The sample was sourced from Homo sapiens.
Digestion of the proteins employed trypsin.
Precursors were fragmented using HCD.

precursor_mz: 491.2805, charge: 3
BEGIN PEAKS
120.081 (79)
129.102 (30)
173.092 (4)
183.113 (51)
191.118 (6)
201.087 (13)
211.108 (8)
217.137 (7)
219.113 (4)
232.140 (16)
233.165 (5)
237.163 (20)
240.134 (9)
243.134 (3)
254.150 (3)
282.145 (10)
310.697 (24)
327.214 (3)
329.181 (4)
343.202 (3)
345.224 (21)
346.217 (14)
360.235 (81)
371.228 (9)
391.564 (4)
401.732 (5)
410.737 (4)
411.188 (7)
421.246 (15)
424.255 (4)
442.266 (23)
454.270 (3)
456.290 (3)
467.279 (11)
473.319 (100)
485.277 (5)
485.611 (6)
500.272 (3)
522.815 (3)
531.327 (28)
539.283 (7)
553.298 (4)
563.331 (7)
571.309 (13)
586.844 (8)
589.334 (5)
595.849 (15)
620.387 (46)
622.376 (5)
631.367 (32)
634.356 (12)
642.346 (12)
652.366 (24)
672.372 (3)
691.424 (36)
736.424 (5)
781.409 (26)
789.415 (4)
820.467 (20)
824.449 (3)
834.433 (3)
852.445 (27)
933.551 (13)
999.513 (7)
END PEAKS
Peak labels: 360.235 = y3 +GRK; 473.319 = y4 +L; 237.163 = y4^2; 620.387 = y5 +F; 310.697 = y5^2; 691.424 = y6 +A; 346.217 = y6^2; 820.467 = y7 +E; 410.737 = y7^2; 933.551 = y8 +L; 467.279 = y8^2; 531.327 = y9^2 +K; 595.849 = y10^2 +E; 631.367 = y11^2 +A; 421.246 = y11^3; 454.270 = y12^3 +V; 211.108 = b2 +[Gln->pyro-Glu]-QV; 282.145 = b3 +A; 411.188 = b4 +E; 539.283 = b5 +K; 652.366 = b6 +L; 781.409 = b7 +E; 852.445 = b8 +A; 999.513 = b9 +F; 129.102 = y1-18; 456.290 = y4-17; 401.732 = y7-18^2; 522.815 = y9-17^2; 586.844 = y10-18^2; 634.356 = b6-18; 834.433 = b8-18; 183.113 = a2; 254.150 = a3; 824.449 = a8; 485.277 = precursor-18^3; 173.092 = int(AE-28); 191.118 = int(AF-28); 201.087 = int(AE); 219.113 = int(AF); 243.134 = int(LE); 327.214 = int(LGR); 329.181 = int(AEK); 371.228 = int(EKL); 442.266 = int(AEKL); 500.272 = int(EKLE); 120.081 = imm(F); 485.611 = precursor-18^3 iso1
Best candidate: [Gln->pyro-Glu]-QVAEKLEAFLGRK, 99%
Mods: cyclisation to pyroglutamate on the N-terminus
Chemical formula: C67H110N18O19
Calculated monoisotopic mass: 1470.8195 Da
Error: +0.1 ppm
Protein: Sentrin-specific protease 8 (SENP8, Q96LD8)
Taxon: Homo sapiens
Observed mass: 1470.820 Da